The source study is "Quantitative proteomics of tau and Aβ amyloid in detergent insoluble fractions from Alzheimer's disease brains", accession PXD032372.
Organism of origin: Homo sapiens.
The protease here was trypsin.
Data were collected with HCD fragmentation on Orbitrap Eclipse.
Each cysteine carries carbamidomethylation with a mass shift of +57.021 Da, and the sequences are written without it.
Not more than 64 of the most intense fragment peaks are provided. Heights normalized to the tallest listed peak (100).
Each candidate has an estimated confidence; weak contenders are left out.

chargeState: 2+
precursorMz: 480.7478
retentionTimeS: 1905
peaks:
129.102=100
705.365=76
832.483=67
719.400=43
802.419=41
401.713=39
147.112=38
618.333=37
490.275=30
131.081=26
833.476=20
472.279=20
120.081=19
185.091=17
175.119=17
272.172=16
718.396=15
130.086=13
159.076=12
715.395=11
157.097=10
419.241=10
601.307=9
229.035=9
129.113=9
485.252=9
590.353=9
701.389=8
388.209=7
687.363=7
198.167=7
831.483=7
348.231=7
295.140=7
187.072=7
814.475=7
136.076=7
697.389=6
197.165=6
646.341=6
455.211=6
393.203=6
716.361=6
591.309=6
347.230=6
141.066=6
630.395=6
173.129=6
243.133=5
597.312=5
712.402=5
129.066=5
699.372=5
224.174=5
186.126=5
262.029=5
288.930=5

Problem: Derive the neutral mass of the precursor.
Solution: Subtract 1.00728 from the m/z and multiply the result by 2: 959.481 Da.

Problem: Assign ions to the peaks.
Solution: {"y1": 175.119, "y2": 272.172, "y3": 419.241, "y4": 490.275, "y5": 618.333, "y6": 705.365, "y7": 802.419, "y7++": 401.713, "b2": 159.076, "y5-NH3": 601.307, "y7-NH3++": 393.203, "b2-H2O": 141.066, "a2": 131.081, "imm(F)": 120.081, "imm(R)": 129.113}

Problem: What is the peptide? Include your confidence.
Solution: SAPSQAFPR [almost certain, 99%]

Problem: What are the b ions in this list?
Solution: b2.

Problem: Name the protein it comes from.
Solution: Tubulin-specific chaperone D (TBCD, Q9BTW9), residues 960 to 968.